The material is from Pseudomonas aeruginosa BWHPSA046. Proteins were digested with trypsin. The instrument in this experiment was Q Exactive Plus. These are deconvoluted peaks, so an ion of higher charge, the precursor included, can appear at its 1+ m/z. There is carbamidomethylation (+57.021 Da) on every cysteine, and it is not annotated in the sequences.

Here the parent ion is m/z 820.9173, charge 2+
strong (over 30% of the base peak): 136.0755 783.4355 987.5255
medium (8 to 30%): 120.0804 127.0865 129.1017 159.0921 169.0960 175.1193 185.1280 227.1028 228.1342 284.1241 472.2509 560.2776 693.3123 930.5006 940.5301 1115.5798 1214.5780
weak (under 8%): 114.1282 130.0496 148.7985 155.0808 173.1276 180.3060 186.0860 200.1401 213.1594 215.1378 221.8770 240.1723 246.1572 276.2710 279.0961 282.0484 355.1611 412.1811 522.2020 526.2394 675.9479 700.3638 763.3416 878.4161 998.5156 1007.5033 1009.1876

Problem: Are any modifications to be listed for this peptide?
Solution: Nope.

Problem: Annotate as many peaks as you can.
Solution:
y1	175.1193
y2	246.1572
y4	472.2509
y7	783.4355
y8	930.5006
y9	987.5255
y10	1115.5798
b7-18	693.3123
a2	215.1378
int GP-28	127.0865
int GP	155.0808
int QG	186.0860
int PE	227.1028
int GPE	284.1241
int PEQ	355.1611
int GPEQ	412.1811
immonium F	120.0804

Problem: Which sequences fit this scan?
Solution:
  ELGPEQGFPTLPEAR	99%

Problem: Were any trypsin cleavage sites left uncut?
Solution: Zero.